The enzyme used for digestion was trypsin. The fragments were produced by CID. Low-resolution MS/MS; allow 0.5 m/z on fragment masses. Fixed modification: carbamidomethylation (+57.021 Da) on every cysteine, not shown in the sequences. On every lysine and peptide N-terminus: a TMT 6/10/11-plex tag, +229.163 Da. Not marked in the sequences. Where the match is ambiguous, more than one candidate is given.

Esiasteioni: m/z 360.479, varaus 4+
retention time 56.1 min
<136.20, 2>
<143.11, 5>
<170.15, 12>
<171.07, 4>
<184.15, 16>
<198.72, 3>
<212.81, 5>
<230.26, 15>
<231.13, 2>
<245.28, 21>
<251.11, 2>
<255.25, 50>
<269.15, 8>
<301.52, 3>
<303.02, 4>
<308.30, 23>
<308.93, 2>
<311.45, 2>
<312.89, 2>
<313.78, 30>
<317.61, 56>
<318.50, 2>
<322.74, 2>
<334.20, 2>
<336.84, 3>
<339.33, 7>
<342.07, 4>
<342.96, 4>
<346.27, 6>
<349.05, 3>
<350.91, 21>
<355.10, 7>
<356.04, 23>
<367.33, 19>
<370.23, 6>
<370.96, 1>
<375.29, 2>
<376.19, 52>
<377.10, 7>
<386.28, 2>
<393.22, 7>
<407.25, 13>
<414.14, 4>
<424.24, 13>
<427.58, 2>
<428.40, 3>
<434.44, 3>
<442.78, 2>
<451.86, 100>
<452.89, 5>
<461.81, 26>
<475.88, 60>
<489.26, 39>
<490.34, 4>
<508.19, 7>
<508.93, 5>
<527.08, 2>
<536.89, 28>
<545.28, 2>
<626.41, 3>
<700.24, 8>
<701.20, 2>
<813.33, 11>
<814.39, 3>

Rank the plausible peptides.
{"HGIYLHLK": "99%"}

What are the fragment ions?
| m/z | ion |
|---|---|
| 184.15 | b1++ |
| 245.28 | y2++ |
| 313.78 | y3++ |
| 317.61 | b6+++ |
| 350.91 | b4++ |
| 356.04 | p-H2O++++ |
| 367.33 | b1 |
| 370.23 | y4++ |
| 376.19 | y1 |
| 377.10 | y1 isotope |
| 407.25 | b5++ |
| 424.24 | b2 |
| 451.86 | y5++ |
| 475.88 | b6++ |
| 489.26 | y2 |
| 490.34 | y2 isotope |
| 508.19 | y6++ |
| 536.89 | y7++ |
| 626.41 | y3 |
| 700.24 | b4 |
| 701.20 | b4 isotope |
| 813.33 | b5 |
| 814.39 | b5 isotope |

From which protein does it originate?
Cytochrome P450 4X1 (Cyp4x1, Q6A152), residues 495 to 502.